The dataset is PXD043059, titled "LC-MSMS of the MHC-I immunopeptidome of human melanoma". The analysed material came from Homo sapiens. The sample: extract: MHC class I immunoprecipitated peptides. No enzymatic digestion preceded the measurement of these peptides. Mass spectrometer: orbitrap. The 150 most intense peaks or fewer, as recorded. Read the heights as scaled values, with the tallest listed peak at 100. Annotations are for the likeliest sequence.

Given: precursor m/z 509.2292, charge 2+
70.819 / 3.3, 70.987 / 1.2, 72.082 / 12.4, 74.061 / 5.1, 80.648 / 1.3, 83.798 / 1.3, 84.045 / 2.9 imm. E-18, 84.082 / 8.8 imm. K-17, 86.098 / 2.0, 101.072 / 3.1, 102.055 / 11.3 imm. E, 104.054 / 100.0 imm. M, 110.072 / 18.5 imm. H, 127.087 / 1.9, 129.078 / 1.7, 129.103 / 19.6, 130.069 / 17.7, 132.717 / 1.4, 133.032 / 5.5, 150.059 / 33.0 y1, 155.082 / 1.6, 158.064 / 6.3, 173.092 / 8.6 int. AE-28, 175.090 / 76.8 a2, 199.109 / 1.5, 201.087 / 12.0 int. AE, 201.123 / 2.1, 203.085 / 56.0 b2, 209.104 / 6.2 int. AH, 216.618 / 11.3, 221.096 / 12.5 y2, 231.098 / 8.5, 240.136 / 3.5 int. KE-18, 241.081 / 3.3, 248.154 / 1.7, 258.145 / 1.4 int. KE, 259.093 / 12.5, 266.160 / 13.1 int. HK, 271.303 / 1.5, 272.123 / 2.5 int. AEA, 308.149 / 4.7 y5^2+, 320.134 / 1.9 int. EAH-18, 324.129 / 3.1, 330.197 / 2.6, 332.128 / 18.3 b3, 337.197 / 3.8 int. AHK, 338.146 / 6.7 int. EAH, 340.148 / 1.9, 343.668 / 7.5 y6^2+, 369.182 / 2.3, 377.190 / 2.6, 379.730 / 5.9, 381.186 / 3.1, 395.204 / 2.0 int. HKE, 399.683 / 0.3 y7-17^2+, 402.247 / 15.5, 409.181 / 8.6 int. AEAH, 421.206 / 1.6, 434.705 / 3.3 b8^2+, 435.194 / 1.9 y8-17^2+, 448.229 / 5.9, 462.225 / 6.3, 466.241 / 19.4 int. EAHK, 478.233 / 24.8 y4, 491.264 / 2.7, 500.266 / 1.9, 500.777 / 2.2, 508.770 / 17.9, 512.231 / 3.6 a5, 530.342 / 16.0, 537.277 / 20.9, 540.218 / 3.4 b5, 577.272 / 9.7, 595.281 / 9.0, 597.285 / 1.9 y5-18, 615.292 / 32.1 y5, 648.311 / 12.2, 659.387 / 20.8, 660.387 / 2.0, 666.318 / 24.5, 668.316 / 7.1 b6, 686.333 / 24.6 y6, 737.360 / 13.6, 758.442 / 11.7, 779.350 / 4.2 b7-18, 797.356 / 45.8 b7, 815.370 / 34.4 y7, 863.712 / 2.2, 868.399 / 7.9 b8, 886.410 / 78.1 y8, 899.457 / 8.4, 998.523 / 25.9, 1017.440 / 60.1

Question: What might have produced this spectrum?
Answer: MAEAHKEAM (0.99)

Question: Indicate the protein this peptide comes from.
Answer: 26S proteasome non-ATPase regulatory subunit 9 (PSMD9, O00233), residues 112 to 120.